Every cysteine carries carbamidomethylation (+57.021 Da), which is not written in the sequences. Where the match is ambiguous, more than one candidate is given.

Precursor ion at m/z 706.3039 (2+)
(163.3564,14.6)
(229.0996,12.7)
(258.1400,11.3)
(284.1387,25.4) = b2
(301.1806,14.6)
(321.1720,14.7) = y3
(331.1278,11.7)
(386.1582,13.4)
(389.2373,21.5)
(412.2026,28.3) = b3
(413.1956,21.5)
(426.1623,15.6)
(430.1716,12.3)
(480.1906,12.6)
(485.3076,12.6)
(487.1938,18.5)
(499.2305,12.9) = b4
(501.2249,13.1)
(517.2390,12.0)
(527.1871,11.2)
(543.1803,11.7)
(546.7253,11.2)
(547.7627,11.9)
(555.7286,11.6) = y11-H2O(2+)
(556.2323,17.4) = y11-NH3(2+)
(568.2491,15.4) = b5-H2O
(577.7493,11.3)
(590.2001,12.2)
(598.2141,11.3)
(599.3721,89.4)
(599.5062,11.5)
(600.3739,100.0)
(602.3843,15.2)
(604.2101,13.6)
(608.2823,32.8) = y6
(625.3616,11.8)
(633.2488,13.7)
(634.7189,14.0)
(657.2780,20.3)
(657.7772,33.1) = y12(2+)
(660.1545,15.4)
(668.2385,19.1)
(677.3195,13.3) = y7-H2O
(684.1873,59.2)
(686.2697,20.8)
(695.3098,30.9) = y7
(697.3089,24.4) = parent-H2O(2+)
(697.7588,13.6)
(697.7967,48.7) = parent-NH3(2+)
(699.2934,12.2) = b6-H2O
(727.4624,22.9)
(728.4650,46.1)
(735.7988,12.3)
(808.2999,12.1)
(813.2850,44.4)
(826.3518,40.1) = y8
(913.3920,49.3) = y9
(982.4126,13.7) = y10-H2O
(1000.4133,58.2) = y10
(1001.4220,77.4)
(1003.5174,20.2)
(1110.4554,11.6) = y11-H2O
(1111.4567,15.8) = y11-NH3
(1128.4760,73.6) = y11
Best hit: PWQSSMSTGESSK, very high, 99%
Mods: none; Molecular formula: C58H90N16O23S; Theoretical neutral mass: 1410.6085 Da; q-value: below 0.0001; Neutral mass: 1410.593 Da; Termini: one end was not made by the enzyme

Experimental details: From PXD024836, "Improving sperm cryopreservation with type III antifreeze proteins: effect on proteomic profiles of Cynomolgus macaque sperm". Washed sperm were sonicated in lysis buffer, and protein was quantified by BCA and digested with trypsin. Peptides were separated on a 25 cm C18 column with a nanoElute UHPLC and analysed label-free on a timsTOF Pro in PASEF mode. Recorded for this sample: organism: Macaca fascicularis; material: sperm. Digestion protease: trypsin. Source instrument: timsTOF Pro.